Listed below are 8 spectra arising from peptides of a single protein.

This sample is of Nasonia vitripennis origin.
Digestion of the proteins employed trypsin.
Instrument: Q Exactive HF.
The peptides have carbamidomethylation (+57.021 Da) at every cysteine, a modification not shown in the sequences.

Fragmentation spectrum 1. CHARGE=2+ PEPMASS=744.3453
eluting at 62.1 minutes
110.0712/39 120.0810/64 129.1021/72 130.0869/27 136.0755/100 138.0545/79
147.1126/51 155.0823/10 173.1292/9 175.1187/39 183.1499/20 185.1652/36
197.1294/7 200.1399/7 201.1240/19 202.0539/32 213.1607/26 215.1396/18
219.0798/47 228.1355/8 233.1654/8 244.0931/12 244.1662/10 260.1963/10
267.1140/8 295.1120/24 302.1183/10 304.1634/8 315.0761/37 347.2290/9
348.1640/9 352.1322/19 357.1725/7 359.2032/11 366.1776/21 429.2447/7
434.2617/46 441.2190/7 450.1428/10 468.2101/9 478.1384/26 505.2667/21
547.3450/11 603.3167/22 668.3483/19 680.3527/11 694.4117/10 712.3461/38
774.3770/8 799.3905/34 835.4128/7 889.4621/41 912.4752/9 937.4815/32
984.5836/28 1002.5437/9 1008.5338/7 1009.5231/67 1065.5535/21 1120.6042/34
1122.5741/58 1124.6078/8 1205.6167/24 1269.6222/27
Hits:
* AM(ox)M(ox)GGADQFLSSLK - high
Fragment ions: Imm-F at 120.0810, y1-H2O at 129.1021, y1-NH3 at 130.0869, y1 at 147.1126, b2-CH4SO at 155.0823, b2 at 219.0798, internal GAD at 244.0931, y2 at 260.1963, b3-CH4SO at 302.1183, y3 at 347.2290, y4 at 434.2617, y5 at 547.3450, y6 at 694.4117, precursor-CH4SO++ at 712.3461, y9 at 1008.5338, y10 at 1065.5535, y11 at 1122.5741, y12-CH4SO at 1205.6167, y12 at 1269.6222

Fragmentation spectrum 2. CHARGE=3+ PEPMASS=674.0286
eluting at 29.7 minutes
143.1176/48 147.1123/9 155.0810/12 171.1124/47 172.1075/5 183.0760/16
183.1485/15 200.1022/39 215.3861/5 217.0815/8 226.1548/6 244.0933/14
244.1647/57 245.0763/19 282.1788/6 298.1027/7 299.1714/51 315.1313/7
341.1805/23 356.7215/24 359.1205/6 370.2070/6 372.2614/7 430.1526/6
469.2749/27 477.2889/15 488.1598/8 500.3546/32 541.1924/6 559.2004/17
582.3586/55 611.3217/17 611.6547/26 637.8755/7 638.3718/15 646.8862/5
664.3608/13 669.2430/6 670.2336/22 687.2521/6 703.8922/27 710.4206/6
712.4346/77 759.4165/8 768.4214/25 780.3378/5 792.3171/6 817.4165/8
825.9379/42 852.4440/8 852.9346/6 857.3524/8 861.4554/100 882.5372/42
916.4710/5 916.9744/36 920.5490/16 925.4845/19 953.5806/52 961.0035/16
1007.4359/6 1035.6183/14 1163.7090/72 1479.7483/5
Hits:
* VAQADENEPIAGLPDKKPK - high
Fragment ions: a2 at 143.1176, y1 at 147.1123, b2 at 171.1124, internal AQ-CO at 172.1075, internal AQ at 200.1022, internal DE-CO at 217.0815, y2-H2O at 226.1548, internal EN at 244.0933, y2 at 244.1647, internal DE at 245.0763, internal PIA at 282.1788, b3 at 299.1714, internal QAD at 315.1313, internal PDK at 341.1805, y6++ at 356.7215, internal DEN at 359.1205, b4 at 370.2070, y3 at 372.2614, internal ADEN at 430.1526, internal PDKK at 469.2749, y9++ at 477.2889, internal DENE at 488.1598, y4 at 500.3546, y11++ at 582.3586, y12-H2O++ at 637.8755, y12-NH3++ at 638.3718, y12++ at 646.8862, y6 at 712.4346, y14-H2O++ at 759.4165, y14++ at 768.4214, y15-NH3++ at 817.4165, y15++ at 825.9379, y16-H2O++ at 852.4440, y16-NH3++ at 852.9346, b8 at 857.3524, y16++ at 861.4554, y8 at 882.5372, y17-H2O++ at 916.4710, y17-NH3++ at 916.9744, y17++ at 925.4845, y9 at 953.5806, y18++ at 961.0035, y11 at 1163.7090

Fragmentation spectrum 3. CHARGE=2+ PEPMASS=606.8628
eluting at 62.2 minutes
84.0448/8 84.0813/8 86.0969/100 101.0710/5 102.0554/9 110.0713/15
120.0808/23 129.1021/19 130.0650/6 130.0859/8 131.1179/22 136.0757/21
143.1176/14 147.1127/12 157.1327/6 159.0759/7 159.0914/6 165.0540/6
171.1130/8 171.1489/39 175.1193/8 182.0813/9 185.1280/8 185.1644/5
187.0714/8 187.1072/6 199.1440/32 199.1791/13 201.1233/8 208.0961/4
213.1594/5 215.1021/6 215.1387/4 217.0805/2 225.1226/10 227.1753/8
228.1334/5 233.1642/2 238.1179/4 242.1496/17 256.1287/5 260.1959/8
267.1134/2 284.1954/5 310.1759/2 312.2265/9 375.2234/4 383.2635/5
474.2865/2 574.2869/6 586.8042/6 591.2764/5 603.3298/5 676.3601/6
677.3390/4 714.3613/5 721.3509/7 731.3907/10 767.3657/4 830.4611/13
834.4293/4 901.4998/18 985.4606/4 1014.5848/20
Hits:
* VVLAVQEVDLK - high
Fragment ions: Imm-E-H2O at 84.0448, Imm-K-NH3 at 84.0813, Imm-L/I at 86.0969, Imm-Q at 101.0710, Imm-E at 102.0554, y1-H2O at 129.1021, y1-NH3 at 130.0859, internal AV-CO at 143.1176, y1 at 147.1127, internal LA-CO at 157.1327, internal AV at 171.1130, a2 at 171.1489, internal LA at 185.1280, internal VL-CO at 185.1644, internal VD-CO at 187.1072, b2 at 199.1440, internal VL at 213.1594, internal VD at 215.1021, internal VQ at 228.1334, y2 at 260.1959, internal VLA at 284.1954, b3 at 312.2265, y3 at 375.2234, b4 at 383.2635, y4 at 474.2865, y5 at 603.3298, y6-NH3 at 714.3613, y6 at 731.3907, y7 at 830.4611, y8 at 901.4998, y9 at 1014.5848

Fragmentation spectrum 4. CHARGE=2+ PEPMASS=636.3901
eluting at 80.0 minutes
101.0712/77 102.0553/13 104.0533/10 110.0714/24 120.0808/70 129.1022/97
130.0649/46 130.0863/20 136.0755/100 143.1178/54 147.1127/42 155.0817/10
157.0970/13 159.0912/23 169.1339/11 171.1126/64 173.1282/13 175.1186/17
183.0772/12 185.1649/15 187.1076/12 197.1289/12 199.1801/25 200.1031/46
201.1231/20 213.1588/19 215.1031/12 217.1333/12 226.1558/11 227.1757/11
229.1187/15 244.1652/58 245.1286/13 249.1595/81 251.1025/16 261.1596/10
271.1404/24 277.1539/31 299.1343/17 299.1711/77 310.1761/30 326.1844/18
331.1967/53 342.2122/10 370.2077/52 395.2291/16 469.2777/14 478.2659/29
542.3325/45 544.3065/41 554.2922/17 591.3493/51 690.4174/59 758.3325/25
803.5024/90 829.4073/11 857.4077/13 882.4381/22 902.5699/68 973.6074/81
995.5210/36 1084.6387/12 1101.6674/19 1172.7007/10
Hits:
* VAQAVLVLFSPK - high
Fragment ions: Imm-Q at 101.0712, Imm-F at 120.0808, y1-H2O at 129.1022, y1-NH3 at 130.0863, a2 at 143.1178, y1 at 147.1127, b2 at 171.1126, internal VL-CO at 185.1649, internal AQ at 200.1031, internal VL at 213.1588, y2-H2O at 226.1558, y2 at 244.1652, internal LF at 261.1596, internal AQA at 271.1404, b3 at 299.1711, y3 at 331.1967, a4 at 342.2122, b4 at 370.2077, b5 at 469.2777, y4 at 478.2659, y10-H2O++ at 542.3325, y5 at 591.3493, y6 at 690.4174, y7 at 803.5024, y8 at 902.5699, y9 at 973.6074, y10-NH3 at 1084.6387, y10 at 1101.6674, y11 at 1172.7007

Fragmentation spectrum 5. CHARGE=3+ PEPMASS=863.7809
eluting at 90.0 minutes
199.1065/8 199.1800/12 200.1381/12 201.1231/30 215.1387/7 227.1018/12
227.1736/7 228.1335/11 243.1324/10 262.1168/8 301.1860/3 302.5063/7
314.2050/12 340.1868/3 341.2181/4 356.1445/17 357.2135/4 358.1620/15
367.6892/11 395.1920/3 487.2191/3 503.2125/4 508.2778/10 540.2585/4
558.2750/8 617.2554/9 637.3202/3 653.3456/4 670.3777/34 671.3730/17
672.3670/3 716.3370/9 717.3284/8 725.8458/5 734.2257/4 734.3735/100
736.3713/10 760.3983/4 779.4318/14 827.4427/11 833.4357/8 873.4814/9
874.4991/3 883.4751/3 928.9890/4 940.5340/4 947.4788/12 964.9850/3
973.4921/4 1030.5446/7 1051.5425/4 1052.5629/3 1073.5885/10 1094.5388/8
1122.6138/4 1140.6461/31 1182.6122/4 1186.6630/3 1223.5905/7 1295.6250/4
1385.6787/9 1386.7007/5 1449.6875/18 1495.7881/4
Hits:
* SIIEDLLDKLPEEFNVPELM(ox)TK - high
Fragment ions: internal PE-CO at 199.1065, internal II-CO at 199.1800, b2 at 201.1231, internal IE-CO at 215.1387, internal PE at 227.1018, internal II at 227.1736, internal IE at 243.1324, internal FN at 262.1168, b3 at 314.2050, internal LPE at 340.1868, internal PEE at 356.1445, internal LDK at 357.2135, internal IED at 358.1620, y6++ at 367.6892, y3 at 395.1920, internal PELM(ox) at 487.2191, internal PEEF at 503.2125, y4 at 508.2778, b5-H2O at 540.2585, b5 at 558.2750, internal PEEFN at 617.2554, y5 at 637.3202, b6-H2O at 653.3456, y6-CH4SO at 670.3777, y12-H2O++ at 716.3370, y6 at 734.3735, y7 at 833.4357, y8 at 947.4788, y9 at 1094.5388, b10 at 1140.6461, y10 at 1223.5905, y12 at 1449.6875, b13 at 1495.7881

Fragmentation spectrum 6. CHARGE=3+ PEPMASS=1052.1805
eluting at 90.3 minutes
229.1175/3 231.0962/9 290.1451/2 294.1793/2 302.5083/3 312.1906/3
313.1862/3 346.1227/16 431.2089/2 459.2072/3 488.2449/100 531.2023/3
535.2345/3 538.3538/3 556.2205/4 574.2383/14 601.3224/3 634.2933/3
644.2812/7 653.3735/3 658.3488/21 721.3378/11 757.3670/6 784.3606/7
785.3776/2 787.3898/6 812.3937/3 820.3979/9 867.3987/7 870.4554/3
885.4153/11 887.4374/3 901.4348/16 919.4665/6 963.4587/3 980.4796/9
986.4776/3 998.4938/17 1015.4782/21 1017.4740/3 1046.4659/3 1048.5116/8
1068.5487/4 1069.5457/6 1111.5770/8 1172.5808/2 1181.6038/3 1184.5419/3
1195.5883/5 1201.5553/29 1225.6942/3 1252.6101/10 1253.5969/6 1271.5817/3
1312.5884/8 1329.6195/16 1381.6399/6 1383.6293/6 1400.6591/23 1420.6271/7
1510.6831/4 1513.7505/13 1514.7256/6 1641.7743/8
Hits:
* TEDLDPLTLLTDDAQIAQWNNEGLPTDR - high
Fragment ions: internal DL at 229.1175, b2 at 231.0962, y2 at 290.1451, internal PLT-H2O at 294.1793, internal PLT at 312.1906, internal AQI at 313.1862, b3 at 346.1227, a4 at 431.2089, b4 at 459.2072, y4 at 488.2449, internal PLTLL at 538.3538, b5-H2O at 556.2205, b5 at 574.2383, y5 at 601.3224, y6 at 658.3488, y13++ at 757.3670, b7 at 784.3606, y7 at 787.3898, y14-H2O++ at 812.3937, b8-H2O at 867.3987, b8 at 885.4153, y8 at 901.4348, b9-H2O at 980.4796, b9 at 998.4938, y9 at 1015.4782, b10 at 1111.5770, y10-NH3 at 1184.5419, y10 at 1201.5553, y11-NH3 at 1312.5884, y11 at 1329.6195, y12-NH3 at 1383.6293, y12 at 1400.6591, b15 at 1641.7743

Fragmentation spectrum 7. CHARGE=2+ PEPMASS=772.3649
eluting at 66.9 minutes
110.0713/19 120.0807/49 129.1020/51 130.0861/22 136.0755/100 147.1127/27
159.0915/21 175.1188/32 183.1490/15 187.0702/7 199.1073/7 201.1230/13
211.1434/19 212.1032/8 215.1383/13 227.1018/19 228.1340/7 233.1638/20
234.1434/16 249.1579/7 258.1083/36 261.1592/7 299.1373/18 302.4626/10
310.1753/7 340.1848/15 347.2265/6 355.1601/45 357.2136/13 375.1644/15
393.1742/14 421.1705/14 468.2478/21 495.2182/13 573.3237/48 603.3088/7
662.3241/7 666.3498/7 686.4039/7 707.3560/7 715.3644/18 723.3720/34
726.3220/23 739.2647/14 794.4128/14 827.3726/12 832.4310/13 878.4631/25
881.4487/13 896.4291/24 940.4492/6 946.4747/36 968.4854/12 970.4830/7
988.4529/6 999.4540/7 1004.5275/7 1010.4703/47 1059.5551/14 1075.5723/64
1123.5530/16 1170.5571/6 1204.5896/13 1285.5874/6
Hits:
* EGAYINGLFM(ox)EGAR - high
Fragment ions: Imm-F at 120.0807, Imm-Y at 136.0755, y1 at 175.1188, b2 at 187.0702, b3 at 258.1083, a4 at 393.1742, b4 at 421.1705, y6-CH4SO at 662.3241, y6 at 726.3220, y8-CH4SO at 832.4310, y8 at 896.4291, y9-CH4SO at 946.4747, y9 at 1010.4703, y10-CH4SO at 1059.5551, y10 at 1123.5530
Looks chimeric with: LPEQPYEIPELSK (2+), giving y1 at 147.1127, b2 at 211.1434, y2 at 234.1434, b3 at 340.1848, y3 at 347.2265, b4 at 468.2478, y5 at 573.3237, y6 at 686.4039, b8 at 970.4830

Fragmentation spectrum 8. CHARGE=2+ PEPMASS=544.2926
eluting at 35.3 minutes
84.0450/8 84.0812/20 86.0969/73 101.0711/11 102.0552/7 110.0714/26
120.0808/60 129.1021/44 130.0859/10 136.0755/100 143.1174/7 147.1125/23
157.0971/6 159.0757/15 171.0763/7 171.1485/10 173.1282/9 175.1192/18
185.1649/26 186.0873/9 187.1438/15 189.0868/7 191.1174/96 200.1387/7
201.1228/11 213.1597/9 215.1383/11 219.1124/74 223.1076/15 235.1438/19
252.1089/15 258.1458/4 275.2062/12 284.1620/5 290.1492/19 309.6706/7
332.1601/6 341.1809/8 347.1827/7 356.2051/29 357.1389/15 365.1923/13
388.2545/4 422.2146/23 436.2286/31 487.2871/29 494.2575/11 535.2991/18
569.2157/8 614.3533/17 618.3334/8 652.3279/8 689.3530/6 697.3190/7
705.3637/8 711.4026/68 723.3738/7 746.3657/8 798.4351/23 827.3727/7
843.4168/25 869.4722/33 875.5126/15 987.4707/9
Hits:
* AFASPPEAVAK - high
Fragment ions: Imm-E-H2O at 84.0450, Imm-K-NH3 at 84.0812, Imm-E at 102.0552, Imm-F at 120.0808, y1-H2O at 129.1021, y1-NH3 at 130.0859, y1 at 147.1125, a2 at 191.1174, y2-H2O at 200.1387, y2-NH3 at 201.1228, b2 at 219.1124, b3 at 290.1492, y7++ at 356.2051, y4 at 388.2545, internal PPEAV at 494.2575, y6 at 614.3533, y7 at 711.4026, y8 at 798.4351, y9 at 869.4722

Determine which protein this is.
Dynein beta chain, ciliary (A0A7M7H569).